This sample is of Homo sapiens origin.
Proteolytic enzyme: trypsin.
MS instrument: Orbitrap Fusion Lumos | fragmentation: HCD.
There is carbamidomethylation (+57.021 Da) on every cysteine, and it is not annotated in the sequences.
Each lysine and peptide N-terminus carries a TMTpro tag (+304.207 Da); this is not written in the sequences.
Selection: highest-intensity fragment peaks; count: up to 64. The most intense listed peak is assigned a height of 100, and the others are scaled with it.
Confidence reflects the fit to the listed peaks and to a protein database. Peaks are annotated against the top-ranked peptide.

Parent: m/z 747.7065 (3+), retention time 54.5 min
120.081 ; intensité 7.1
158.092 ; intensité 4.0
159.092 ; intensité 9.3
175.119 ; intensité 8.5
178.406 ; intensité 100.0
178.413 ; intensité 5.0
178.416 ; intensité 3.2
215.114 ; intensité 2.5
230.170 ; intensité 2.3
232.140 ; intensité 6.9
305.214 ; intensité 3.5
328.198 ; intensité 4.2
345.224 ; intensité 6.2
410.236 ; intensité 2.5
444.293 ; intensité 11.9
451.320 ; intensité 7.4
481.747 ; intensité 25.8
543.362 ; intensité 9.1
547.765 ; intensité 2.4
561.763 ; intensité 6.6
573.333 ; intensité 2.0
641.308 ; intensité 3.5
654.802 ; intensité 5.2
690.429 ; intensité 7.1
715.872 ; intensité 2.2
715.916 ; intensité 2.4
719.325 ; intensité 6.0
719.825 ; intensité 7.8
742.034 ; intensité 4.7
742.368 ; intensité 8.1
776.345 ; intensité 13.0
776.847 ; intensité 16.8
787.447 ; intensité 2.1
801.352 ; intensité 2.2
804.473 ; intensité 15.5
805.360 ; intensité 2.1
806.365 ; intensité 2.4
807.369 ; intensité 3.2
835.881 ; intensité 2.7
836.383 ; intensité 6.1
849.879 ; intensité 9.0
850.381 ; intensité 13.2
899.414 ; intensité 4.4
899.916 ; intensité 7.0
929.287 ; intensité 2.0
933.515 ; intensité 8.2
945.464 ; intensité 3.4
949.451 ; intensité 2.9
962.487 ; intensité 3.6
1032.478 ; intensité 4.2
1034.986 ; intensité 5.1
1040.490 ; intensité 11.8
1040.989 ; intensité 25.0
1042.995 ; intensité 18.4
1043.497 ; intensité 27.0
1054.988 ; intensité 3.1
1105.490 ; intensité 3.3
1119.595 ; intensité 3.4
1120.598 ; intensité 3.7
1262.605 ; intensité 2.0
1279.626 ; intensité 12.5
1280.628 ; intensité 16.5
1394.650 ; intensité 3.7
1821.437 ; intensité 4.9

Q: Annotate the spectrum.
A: 175.119 [y1 +R]; 232.140 [y2 +G]; 345.224 [y3 +L]; 444.293 [y4 +V]; 543.362 [y5 +V]; 690.429 [y6 +F]; 804.473 [y7 +N]; 933.515 [y8 +E]; 1119.595 [y9 +W]; 1279.626 [y10 +C]; 1394.650 [y11 +D]; 962.487 [b5]; 481.747 [b5^2+]; 561.763 [b6^2+ +C]; 654.802 [b7^2+ +W]; 719.325 [b8^2+ +E]; 776.345 [b9^2+ +N]; 849.879 [b10^2+ +F]; 899.414 [b11^2+ +V]; 158.092 [y1-NH3]; 215.114 [y2-NH3]; 328.198 [y3-NH3]; 787.447 [y7-NH3]; 1262.605 [y10-NH3]; 573.333 [b2-NH3]; 945.464 [b5-NH3]; 1105.490 [b6-NH3]; 742.034 [prec-NH3^3+]; 120.081 [imm F]; 159.092 [imm W]; 305.214 [intact tag]; 719.825 [b8^2+ isotope]; 742.368 [prec-NH3^3+ isotope]; 776.847 [b9^2+ isotope]; 850.381 [b10^2+ isotope]; 899.916 [b11^2+ isotope]; 1120.598 [y9 isotope]; 1280.628 [y10 isotope]

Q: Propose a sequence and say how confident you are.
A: REQEDCWENFVVLGR 0.99

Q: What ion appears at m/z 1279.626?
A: The ion y10 accounts for m/z 1279.626: the last 10 residues (CWENFVVLGR), charge 1+.

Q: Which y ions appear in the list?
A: y1, y2, y3, y4, y5, y6, y7, y8, y9, y10 and y11.

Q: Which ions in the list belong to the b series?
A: b5, b6, b7, b8, b9, b10 and b11.

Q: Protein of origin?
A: Zinc finger CCHC domain-containing protein 3 (ZCCHC3, Q9NUD5), residues 233 to 247.